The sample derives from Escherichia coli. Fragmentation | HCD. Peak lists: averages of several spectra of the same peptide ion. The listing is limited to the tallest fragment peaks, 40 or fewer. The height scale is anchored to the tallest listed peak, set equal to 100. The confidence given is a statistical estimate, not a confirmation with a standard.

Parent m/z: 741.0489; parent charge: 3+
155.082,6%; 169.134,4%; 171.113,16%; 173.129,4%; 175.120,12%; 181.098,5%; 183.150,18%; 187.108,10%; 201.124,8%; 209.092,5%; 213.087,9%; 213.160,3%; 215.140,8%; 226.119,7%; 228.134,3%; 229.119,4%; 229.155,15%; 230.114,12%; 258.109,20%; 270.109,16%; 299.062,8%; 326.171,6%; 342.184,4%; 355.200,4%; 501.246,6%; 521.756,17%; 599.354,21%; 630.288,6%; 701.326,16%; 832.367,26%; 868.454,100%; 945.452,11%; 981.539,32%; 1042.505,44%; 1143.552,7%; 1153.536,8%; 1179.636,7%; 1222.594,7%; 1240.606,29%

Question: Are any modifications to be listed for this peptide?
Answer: The answer is no.

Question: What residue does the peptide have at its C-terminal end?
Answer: Arginine (R)

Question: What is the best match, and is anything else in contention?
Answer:
1. LRSIEPGDIPTPLMAEYYR | near certain

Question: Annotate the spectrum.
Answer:
- internal-PG, 155.08
- internal-SI-CO, 173.13
- y1, 175.12
- internal-SI, 201.12
- internal-DI, 229.12
- internal-PGD, 270.11
- internal-DIP, 326.17
- internal-PLM, 342.18
- y3, 501.25
- y8^2+, 521.76
- b5, 599.35
- y4, 630.29
- y5, 701.33
- y6, 832.37
- b8, 868.45
- y7, 945.45
- b9, 981.54
- y8, 1042.51
- y9, 1143.55
- b11, 1179.64
- y10-H2O, 1222.59
- y10, 1240.61

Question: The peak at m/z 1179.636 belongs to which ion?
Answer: What appears at m/z 1179.636 is b11, namely the first 11 residues (LRSIEPGDIPT), charge 1+.